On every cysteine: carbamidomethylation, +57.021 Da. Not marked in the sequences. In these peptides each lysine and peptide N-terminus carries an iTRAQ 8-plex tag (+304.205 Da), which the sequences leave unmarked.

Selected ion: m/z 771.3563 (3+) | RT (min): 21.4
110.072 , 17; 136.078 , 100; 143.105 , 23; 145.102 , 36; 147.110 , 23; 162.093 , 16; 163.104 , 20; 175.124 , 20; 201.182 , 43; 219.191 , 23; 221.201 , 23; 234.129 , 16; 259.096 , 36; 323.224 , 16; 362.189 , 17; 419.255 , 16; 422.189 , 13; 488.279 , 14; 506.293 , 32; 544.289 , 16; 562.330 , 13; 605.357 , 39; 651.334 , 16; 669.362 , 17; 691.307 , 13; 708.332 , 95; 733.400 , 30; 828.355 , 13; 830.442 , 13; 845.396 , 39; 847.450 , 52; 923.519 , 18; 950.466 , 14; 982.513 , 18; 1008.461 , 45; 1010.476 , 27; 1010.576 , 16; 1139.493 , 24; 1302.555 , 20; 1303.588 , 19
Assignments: y(6)+ = 651.334; y(7)+ +G = 708.332; y(8)+ +H = 845.396; y(9)+ +Y = 1008.461; y(10)+ +M = 1139.493; y(11)+ +Y = 1302.555; b(2)+ +GG = 419.255; b(3)+ +S = 506.293; b(4)+ +V = 605.357; b(5)+ +Q = 733.400; b(6)+ +N = 847.450; y(3)-NH3+ = 362.189; y(7)-NH3+ = 691.307; y(8)-NH3+ = 828.355; b(3)-H2O+ = 488.279; b(6)-NH3+ = 830.442; Imm-H = 110.072; Imm-Y = 136.078
Peptide candidates:
* GGSVQNYYMYHGGTNFGR - 99%
Modifications: only the fixed ones; Elemental formula: C95[13C]7H146N29[15N]O30S; Calculated mass: 2311.0747 Da; Mass error: -11.9 ppm; Share of listed intensity explained: 56%; Bonds covered: 11 of 17; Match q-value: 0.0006; Residues the ladder does not order: G1-G2, G13-R18

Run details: Sample from Arachis hypogaea. Sample conditions: run type: fraction series; material: shell; extract: high-pH reversed-phase peptide fraction; itraq channels: mixed treatment conditions. Protein cleavage by trypsin. Mass spectrometer: TripleTOF 5600.